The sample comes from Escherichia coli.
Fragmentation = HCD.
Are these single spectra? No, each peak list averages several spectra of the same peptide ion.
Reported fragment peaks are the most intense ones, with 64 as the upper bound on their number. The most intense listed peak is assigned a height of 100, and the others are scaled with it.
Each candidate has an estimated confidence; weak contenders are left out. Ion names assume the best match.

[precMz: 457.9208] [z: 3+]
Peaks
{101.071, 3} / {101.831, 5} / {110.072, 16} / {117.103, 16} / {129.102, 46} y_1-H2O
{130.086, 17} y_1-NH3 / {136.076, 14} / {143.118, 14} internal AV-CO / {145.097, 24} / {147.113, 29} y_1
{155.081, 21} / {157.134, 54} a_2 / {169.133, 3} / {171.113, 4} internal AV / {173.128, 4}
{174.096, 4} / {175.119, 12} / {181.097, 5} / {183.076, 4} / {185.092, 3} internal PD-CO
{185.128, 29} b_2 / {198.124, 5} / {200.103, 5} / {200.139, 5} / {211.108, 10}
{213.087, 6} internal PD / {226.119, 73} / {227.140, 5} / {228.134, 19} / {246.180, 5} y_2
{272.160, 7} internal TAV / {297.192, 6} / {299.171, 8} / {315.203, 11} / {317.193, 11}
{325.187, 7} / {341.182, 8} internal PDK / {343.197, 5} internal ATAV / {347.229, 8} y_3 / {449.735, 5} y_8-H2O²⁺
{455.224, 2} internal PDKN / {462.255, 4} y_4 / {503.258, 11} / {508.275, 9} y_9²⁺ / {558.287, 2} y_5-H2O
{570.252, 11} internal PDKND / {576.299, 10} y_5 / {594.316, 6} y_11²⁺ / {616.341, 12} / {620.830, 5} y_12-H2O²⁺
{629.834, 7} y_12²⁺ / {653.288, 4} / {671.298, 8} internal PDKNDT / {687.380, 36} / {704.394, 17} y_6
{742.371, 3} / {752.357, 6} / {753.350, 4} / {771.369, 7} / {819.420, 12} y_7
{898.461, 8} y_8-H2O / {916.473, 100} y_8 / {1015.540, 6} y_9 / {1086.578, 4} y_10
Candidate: IATAVPDKNDTVK
Confidence: near certain, 99%
Modifications: none
Explained intensity: 54%
From protein: Thiosulfate sulfurtransferase PspE (pspE, P23857)
Residues: 52-64
Protein's organism: Escherichia coli
Order not fixed by the main ion series: none